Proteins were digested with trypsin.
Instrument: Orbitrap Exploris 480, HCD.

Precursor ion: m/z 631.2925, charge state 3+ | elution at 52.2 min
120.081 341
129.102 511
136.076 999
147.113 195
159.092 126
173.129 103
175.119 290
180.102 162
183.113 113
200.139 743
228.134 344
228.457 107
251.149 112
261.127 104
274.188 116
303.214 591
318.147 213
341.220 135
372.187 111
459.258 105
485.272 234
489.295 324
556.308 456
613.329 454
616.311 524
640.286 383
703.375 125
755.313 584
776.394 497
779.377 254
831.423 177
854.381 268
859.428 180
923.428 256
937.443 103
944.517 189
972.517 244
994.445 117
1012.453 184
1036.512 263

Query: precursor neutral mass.
Taking the proton mass 1.00728 off the m/z and then multiplying by 3 gives 1890.856 Da.

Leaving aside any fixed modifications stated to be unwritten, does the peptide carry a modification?
The answer is yes: trioxidation on C13.

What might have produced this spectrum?
KGADIMYTGTVDC(+47.98)WRK
Assignment confidence: 90%

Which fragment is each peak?
120.081 b3-H2O^2; 129.102 y1-H2O; 136.076 Y immonium; 147.113 y1; 159.092 W immonium; 303.214 y2; 372.187 b4; 485.272 b5; 489.295 y3; 616.311 b6; 640.286 y4; 755.313 y5; 779.377 b7; 854.381 y6; 937.443 b9; 994.445 y8-H2O; 1012.453 y8

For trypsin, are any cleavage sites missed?
It contains 2, located after K1 and R15.

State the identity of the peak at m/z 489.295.
Assignment for m/z 489.295: y3, i.e. the last 3 residues (WRK), charge 1+.

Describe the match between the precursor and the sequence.
The calculated m/z equals 631.2941; accordingly, the error equals -2.5 ppm.